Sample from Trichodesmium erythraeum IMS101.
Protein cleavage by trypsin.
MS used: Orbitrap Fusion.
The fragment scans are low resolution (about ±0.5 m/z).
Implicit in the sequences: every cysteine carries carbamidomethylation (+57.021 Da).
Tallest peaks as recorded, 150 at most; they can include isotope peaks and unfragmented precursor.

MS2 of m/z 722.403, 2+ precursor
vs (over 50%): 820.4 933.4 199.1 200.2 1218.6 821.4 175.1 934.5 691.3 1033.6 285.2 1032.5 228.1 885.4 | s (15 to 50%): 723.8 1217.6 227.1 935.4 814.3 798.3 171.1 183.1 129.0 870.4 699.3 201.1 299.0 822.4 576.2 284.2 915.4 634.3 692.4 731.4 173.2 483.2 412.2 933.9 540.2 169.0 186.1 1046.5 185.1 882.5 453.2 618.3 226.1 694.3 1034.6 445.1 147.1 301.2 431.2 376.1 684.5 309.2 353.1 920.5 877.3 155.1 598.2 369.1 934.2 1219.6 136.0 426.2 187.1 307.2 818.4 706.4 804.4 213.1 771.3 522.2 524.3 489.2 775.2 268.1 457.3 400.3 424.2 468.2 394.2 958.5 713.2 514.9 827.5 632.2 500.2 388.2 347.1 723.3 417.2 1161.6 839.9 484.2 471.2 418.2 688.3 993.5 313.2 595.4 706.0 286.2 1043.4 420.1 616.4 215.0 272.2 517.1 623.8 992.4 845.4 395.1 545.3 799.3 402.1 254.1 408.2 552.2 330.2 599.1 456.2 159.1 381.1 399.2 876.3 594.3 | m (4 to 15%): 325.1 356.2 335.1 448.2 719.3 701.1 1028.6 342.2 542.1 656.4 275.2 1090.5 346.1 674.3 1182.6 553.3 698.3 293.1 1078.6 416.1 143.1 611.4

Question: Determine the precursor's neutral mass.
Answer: Applying (m/z − 1.00728) × 2 yields 1442.791 Da.

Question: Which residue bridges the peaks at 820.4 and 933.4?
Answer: The residue matching the gap of 113.0 is leucine or isoleucine (L/I), residue mass 113.1.

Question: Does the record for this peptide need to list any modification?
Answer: None to report.

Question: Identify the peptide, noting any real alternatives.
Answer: LLGQVLEGCSIVR [99%]

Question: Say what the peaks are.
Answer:
* 175.1 = y(1)
* 199.1 = a(2)
* 227.1 = b(2)
* 284.2 = b(3)
* 394.2 = b(4)-H2O
* 412.2 = b(4)
* 634.3 = y(5)
* 674.3 = y(6)-NH3
* 691.3 = y(6)
* 692.4 = y(6)+i
* 820.4 = y(7)
* 933.4 = y(8)
* 1032.5 = y(9)
* 1217.6 = y(11)

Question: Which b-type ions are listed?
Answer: b2, b3 and b4.